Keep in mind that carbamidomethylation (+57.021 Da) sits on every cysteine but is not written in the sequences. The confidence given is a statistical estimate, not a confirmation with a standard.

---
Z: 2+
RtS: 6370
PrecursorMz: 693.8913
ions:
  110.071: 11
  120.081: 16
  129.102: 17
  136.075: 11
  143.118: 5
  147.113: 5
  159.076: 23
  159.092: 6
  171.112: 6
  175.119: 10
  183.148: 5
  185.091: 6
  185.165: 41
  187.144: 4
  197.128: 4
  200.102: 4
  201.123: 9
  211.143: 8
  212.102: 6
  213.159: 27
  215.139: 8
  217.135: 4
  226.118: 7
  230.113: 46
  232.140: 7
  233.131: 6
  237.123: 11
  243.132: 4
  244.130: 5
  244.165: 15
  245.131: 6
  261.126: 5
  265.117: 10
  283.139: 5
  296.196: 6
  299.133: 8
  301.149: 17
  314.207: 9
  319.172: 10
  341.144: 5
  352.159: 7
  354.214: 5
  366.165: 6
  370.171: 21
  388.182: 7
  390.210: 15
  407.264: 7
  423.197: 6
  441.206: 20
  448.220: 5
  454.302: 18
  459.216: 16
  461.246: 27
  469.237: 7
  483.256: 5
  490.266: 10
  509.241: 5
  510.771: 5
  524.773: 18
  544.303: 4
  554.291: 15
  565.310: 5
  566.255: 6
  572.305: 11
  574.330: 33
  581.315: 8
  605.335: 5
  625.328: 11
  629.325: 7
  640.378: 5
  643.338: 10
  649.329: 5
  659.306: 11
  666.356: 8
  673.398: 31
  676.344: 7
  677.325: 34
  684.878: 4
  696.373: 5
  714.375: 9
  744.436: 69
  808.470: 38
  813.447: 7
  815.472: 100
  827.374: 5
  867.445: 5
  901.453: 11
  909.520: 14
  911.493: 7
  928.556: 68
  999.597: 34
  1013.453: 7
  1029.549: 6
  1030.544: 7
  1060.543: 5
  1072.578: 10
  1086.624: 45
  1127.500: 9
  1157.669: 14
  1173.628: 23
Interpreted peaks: 175.119 y1; 232.140 y2; 319.172 y3; 390.210 y4; 461.246 y5; 574.330 y6; 673.398 y7; 744.436 y8; 815.472 y9; 928.556 y10; 999.597 y11; 1086.624 y12; 1157.669 y13; 159.076 b2; 230.113 b3; 301.149 b4; 388.182 b5; 459.216 b6; 572.305 b7; 643.338 b8; 714.375 b9; 813.447 b10; 212.102 b3-H2O; 283.139 b4-H2O; 370.171 b5-H2O; 441.206 b6-H2O; 554.291 b7-H2O; 625.328 b8-H2O; 696.373 b9-H2O; 684.878 precursor-H2O^2; 143.118 internal AV-CO; 171.112 internal AV; 200.102 internal GAA
Proposed peptide: TGAASALAAVLAASGR
ID confidence: confident, 99%
Modifications: none
Error: +3.9 ppm
Species: Rhizobium johnstonii
Stretches of unproven order: T1-G2
Probably co-isolated: LVTYTPAWPLPK [z=2] - 147.113 y1; 213.159 b2; 244.165 y2; 314.207 b3; 454.302 y4; 640.378 y5; 808.470 y7; 909.520 y8; 1072.578 y9; 1173.628 y10

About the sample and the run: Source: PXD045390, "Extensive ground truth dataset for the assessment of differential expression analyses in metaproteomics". The digest was prepared with trypsin. The measurements used Orbitrap Exploris 480 as the mass spectrometer and HCD for fragmentation.